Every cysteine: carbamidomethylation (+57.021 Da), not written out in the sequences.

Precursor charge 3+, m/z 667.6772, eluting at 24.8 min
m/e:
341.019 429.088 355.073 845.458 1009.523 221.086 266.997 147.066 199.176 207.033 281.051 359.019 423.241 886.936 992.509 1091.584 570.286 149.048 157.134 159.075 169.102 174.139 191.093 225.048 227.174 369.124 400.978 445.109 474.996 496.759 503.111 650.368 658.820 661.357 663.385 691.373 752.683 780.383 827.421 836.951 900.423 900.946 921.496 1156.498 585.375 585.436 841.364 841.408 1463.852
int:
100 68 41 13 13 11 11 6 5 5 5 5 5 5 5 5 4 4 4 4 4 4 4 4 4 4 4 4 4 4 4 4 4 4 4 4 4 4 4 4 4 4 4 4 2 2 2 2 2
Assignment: DNVPFHTVVFPSSQIGTR (probable)
PTMs: none
Chemical formula: C90H137N25O27
Monoisotopic mass: 2000.0116 Da
Bonds covered: 5 of 17
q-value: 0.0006
Neutral mass: 2000.010 Da
Order not fixed by the main ion series: D1-V3, P4-V8, P11-S12, S13-R18
What each peak is: 496.759 = y9^2 | 570.286 = b10-17^2 | 661.357 = y6 | 827.421 = y8-18 | 836.951 = y15^2 | 845.458 = y8 | 992.509 = y9 | 1009.523 = b9 | 1091.584 = y10

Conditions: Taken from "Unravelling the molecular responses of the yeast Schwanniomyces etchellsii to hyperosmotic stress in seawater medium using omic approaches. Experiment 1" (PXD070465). enzyme=trypsin. For these measurements the instrument was TripleTOF 6600+.